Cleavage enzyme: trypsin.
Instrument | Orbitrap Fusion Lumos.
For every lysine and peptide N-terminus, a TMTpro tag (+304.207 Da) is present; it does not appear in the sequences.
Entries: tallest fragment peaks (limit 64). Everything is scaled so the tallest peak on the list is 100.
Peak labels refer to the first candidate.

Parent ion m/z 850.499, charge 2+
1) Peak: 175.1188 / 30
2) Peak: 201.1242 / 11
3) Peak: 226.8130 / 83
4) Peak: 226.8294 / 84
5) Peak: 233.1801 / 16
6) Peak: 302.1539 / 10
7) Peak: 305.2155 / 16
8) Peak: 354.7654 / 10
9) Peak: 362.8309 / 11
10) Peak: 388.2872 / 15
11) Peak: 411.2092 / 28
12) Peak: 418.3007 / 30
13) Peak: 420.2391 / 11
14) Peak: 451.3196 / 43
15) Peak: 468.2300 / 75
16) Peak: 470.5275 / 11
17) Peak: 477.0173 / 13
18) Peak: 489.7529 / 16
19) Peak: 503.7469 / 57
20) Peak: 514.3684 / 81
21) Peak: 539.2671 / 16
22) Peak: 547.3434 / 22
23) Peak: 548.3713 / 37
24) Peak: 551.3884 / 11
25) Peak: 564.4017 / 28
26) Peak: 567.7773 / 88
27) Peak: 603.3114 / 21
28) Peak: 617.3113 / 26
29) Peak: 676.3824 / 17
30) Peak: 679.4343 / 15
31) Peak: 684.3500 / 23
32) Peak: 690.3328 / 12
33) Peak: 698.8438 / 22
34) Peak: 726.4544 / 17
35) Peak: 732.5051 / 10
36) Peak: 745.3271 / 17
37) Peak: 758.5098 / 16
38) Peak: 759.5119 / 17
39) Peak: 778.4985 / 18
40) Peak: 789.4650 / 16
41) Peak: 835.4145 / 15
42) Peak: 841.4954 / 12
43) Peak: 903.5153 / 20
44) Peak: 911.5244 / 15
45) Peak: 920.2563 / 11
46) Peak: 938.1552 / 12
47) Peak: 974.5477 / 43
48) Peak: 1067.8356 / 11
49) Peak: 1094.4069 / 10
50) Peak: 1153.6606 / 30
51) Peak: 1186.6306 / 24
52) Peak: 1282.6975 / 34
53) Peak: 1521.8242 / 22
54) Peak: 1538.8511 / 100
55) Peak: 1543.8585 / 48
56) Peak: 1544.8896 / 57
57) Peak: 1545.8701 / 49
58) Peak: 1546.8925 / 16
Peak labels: 175.12 is y1, 305.22 is cleaved tag, 418.30 is b1, 514.37 is y4, 547.34 is b2, 676.38 is b3, 726.45 is y6, 789.47 is b4, 841.50 is precursor-H2O^2, 903.52 is b5, 911.52 is y8, 974.55 is b6, 1153.66 is y10, 1186.63 is b8, 1282.70 is y11
Peptide: LQ[Deamidated]ELNAPDIIIR
How sure: 0.99
Modified residues: deamidation on Q2
Chemical formula: C70[13C]7H131N17[15N]2O23
Monoisotopic mass: 1698.9841 Da
Explained intensity: 25%
Cleavages seen: 8 of 11